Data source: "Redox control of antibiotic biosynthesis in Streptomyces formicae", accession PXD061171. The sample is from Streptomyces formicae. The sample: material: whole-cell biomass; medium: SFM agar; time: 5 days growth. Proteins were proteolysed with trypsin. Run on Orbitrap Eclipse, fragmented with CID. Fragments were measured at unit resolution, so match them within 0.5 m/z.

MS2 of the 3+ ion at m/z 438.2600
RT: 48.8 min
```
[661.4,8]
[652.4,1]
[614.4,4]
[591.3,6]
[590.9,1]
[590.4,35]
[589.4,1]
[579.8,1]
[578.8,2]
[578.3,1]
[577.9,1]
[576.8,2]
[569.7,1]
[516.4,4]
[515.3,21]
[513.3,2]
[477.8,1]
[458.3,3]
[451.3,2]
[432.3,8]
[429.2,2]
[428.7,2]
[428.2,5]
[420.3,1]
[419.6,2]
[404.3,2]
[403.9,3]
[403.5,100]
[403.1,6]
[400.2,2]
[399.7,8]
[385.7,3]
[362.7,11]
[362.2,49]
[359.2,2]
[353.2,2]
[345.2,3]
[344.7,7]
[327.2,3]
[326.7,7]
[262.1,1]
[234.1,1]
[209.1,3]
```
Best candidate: [TMTpro]-VADAHGVALR (confident, 99%)
PTMs: a TMTpro tag on the N-terminus | Share of listed intensity explained: 46% | Cleavages seen: 6 of 9 | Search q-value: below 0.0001 | Protein: Anti-anti-sigma factor, putative (KY5_6427, A0A291QJ21) | Protein positions: 86-95 | Observed mass: 1311.758 Da
Matched peaks:
m/z 326.7: y6(2+)
m/z 359.2: y3
m/z 362.2: y7(2+)
m/z 399.7: b5(2+)
m/z 404.3: b1
m/z 428.2: b6(2+)
m/z 432.3: p-H2O(3+)
m/z 458.3: y4
m/z 515.3: y5
m/z 516.4: y5 M+1
m/z 590.4: b3
m/z 661.4: b4